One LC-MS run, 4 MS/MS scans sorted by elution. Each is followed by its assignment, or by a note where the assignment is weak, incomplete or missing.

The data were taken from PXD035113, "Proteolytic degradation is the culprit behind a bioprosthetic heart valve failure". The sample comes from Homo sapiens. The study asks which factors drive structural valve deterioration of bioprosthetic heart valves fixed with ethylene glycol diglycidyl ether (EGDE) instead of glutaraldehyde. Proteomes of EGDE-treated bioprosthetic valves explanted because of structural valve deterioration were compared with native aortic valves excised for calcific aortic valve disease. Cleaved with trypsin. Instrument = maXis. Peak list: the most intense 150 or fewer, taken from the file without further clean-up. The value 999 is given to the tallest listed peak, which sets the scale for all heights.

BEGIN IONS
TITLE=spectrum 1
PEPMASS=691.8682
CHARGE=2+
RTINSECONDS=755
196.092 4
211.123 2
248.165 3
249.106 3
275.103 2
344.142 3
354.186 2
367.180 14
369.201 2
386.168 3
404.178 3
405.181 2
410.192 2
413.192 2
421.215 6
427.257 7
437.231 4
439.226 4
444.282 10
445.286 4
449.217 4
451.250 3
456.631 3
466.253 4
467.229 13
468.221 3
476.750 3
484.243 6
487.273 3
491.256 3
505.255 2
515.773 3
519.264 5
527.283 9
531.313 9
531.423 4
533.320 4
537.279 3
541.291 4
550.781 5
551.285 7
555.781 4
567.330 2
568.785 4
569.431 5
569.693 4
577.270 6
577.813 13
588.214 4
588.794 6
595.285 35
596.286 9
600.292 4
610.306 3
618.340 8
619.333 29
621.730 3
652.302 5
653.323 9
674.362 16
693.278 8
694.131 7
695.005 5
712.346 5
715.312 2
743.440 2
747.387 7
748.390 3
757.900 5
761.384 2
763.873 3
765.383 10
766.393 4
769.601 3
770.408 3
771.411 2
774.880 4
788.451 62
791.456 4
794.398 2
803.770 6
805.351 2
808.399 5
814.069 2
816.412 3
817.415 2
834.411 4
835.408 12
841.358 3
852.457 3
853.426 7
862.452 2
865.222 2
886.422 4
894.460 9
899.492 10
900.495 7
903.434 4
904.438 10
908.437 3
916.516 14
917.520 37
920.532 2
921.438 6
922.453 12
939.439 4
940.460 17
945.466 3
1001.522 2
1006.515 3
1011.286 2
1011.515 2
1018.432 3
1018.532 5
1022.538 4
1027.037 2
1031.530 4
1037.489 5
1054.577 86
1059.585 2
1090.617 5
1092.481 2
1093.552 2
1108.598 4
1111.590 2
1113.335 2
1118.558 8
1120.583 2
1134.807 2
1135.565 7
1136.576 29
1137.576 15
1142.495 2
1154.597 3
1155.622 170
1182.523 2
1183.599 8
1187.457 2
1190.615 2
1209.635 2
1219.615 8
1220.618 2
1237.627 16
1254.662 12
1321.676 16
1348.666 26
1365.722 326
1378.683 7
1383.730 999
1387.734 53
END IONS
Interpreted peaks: 248.165 = y2 +TK; 444.282 = y4 +PV; 531.313 = y5 +S; 618.340 = y6 +S; 788.451 = y8 +GL; 916.516 = y9 +Q; 527.283 = y10++ +H; 577.813 = y11++ +T; 467.229 = b4; 595.285 = b5 +Q; 652.302 = b6 +G; 765.383 = b7 +L; 1135.565 = b11; 427.257 = y4-NH3; 899.492 = y9-NH3; 449.217 = b4-H2O; 577.270 = b5-H2O; 747.387 = b7-H2O; 834.411 = b8-H2O; 835.408 = b8-NH3; 921.438 = b9-H2O; 1118.558 = b11-NH3; 610.306 = b12-NH3++; 445.286 = y4 M+1; 596.286 = b5 M+1; 748.390 = b7-H2O M+1; 766.393 = b7 M+1; 900.495 = y9-NH3 M+1
Possible identities:
1. EVTHQGLSSPVTK (0.90)
Modifications: none | Molecular formula: C59H99N17O21 | Matched intensity: 11% | Order not shown by the fragments: E1-V2, P10-V11, T12-K13

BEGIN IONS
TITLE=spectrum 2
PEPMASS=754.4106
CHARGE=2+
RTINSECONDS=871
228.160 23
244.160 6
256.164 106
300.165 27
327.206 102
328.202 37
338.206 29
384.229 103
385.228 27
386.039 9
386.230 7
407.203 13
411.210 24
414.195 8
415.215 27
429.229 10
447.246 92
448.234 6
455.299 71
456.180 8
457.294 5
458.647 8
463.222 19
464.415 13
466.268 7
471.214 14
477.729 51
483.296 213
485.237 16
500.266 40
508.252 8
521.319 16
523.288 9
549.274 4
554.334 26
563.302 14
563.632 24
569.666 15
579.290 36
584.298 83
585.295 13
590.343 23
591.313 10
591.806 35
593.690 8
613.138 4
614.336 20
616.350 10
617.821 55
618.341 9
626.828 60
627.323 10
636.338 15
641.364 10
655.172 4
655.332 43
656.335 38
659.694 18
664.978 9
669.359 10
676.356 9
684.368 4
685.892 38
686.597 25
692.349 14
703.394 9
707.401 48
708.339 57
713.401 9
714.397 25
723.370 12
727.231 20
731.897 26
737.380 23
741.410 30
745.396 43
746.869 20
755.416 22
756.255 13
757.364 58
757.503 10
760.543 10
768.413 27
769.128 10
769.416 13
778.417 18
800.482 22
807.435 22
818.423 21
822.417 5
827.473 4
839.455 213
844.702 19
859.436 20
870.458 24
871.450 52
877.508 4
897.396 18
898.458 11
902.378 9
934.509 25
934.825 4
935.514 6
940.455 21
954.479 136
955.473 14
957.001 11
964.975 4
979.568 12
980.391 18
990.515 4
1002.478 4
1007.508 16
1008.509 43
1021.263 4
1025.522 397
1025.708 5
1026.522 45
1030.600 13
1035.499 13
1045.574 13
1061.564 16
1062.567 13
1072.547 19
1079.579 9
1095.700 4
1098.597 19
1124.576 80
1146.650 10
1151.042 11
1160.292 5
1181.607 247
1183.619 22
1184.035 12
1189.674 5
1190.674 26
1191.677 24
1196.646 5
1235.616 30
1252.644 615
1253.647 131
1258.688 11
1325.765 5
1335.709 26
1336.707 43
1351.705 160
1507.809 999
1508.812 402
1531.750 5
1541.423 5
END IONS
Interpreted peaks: no assignments
Possible identities: no confident match

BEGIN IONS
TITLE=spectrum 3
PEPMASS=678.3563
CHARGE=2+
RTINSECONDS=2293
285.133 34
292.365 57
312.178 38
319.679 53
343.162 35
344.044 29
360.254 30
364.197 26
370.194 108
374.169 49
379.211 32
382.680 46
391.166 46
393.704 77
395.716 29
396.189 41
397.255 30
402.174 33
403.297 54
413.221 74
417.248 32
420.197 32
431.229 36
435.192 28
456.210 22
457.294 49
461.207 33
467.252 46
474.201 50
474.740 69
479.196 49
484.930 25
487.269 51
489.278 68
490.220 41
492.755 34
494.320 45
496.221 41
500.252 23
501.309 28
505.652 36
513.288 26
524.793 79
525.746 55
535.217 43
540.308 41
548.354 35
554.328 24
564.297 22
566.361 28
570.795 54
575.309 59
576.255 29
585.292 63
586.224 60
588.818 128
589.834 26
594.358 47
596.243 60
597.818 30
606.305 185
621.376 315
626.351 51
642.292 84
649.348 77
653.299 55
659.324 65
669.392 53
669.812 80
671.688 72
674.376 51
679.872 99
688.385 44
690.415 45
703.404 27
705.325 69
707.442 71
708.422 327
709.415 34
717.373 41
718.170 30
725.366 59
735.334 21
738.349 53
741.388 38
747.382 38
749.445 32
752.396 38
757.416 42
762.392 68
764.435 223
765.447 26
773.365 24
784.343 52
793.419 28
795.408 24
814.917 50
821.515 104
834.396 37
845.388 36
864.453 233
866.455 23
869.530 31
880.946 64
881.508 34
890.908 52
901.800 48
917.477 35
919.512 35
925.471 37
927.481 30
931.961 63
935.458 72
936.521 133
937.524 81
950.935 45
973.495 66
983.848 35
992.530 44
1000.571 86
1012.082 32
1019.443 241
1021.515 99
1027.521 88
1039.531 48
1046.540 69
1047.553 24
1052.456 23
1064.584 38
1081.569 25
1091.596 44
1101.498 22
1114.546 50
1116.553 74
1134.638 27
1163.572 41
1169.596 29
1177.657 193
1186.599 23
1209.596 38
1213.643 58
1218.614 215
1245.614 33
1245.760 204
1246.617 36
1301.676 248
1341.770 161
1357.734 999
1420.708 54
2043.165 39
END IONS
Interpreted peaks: 312.178 = y2 +HR; 621.376 = y5 +PVI; 708.422 = y6 +S; 821.515 = y7 +L; 936.521 = y8 +D; 1064.584 = y9 +Q; 535.217 = b5; 735.334 = b7 +LS; 690.415 = y6-H2O; 919.512 = y8-NH3; 597.818 = y10-NH3++; 402.174 = b4-H2O; 1027.521 = b10-NH3; 1163.572 = b11-H2O; 937.524 = y8 M+1
Possible identities:
1. GSFQDLSPVIHR (0.75)
2. other (0.25)

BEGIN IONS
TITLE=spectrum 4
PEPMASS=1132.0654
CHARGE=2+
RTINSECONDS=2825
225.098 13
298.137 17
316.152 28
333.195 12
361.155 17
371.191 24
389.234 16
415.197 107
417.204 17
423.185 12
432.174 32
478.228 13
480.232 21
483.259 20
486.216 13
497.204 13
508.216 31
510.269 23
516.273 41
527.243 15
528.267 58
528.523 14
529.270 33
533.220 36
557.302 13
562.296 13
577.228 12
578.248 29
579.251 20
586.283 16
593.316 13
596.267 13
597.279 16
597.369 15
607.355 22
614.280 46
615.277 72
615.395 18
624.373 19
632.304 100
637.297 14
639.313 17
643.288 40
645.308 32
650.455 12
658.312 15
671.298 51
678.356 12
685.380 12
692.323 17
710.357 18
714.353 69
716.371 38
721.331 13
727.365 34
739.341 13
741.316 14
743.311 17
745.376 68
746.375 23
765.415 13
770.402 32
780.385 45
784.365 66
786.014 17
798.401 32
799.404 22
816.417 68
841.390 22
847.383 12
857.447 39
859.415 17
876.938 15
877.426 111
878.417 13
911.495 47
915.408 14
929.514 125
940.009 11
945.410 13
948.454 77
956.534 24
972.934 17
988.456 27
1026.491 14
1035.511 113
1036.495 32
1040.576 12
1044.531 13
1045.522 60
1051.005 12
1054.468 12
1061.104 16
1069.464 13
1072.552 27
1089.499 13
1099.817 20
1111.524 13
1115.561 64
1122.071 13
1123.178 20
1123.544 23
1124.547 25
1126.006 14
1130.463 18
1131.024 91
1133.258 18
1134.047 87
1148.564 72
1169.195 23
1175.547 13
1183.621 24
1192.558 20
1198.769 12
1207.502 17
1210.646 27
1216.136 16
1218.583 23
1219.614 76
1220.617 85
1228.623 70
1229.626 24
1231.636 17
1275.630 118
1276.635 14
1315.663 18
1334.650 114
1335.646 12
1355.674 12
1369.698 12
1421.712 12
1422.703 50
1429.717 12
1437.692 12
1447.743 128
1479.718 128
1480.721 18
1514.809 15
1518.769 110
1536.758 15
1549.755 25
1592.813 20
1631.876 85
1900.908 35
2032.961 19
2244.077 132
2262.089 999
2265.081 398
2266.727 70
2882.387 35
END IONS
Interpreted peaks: 415.197 = y4; 714.353 = y6 +WI; 877.426 = y7 +Y; 948.454 = y8 +A; 1035.511 = y9 +S; 1148.564 = y10 +L; 1219.614 = y11 +A; 1334.650 = y12 +D; 1447.743 = y13 +L; 1518.769 = y14 +A; 1631.876 = y15 +I; 432.174 = b4; 533.220 = b5 +T; 745.376 = b7 +VI; 816.417 = b8 +A; 929.514 = b9 +L; 1044.531 = b10 +D; 1115.561 = b11 +A; 1228.623 = b12 +L; 1315.663 = b13 +S; 1549.755 = b15 +AY; 1072.552 = b20++; 510.269 = y5-H2O; 859.415 = y7-H2O; 1429.717 = y13-H2O; 614.280 = b6-H2O; 727.365 = b7-H2O; 798.401 = b8-H2O; 911.495 = b9-H2O; 1210.646 = b12-H2O; 1369.698 = b14-NH3; 1123.544 = parent-NH3++; 316.152 = int. DTV; 371.191 = int. ALDA; 746.375 = b7 M+1; 799.404 = b8-H2O M+1; 1220.617 = y11 M+1; 1229.626 = b12 M+1; 1335.646 = y12 M+1
Possible identities:
1. STQDTVIALDALSAYWIASHT (0.99)
Modifications: none | Molecular formula: C101H155N25O34 | Matched intensity: 33% | Order not shown by the fragments: S1-D4, W16-I17, A18-H20